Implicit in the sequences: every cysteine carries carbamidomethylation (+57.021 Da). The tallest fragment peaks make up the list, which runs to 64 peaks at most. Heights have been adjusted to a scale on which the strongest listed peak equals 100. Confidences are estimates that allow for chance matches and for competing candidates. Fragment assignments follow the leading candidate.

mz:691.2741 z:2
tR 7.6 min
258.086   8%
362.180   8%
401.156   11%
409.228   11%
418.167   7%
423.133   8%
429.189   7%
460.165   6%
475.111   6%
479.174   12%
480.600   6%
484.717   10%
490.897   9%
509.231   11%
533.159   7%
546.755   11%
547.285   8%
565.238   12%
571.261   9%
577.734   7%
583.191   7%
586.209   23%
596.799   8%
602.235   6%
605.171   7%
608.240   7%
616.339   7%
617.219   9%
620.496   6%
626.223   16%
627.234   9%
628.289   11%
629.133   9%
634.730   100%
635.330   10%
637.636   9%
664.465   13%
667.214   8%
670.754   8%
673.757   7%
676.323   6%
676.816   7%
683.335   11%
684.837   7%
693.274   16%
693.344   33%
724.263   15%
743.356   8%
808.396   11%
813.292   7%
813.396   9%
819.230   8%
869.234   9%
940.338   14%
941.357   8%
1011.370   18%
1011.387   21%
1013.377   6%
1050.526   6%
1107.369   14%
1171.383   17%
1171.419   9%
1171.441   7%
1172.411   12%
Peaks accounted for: y5 = 724.263, y7 = 940.338, y8 = 1011.387, y9 = 1171.419, y9++ = 586.209, y10++ = 634.730, b5 = 571.261, b9 = 1107.369, y3-NH3 = 418.167, y10-NH3++ = 626.223
Proposed sequence: LPCAESCECQK
Certainty: 99%
Chemical formula: C53H88N16O21S3; Error: -9.8 ppm; Matched intensity: 31%; Bonds covered: 7 of 10; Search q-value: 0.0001; Specificity: one end was not made by the enzyme; Order taken from the database: C7-C9, Q10-K11

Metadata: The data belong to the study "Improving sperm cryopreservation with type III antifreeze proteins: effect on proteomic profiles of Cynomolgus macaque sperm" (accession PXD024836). Experimental condition: organism: Macaca fascicularis; material: sperm. Proteolysis: trypsin. Run on timsTOF Pro.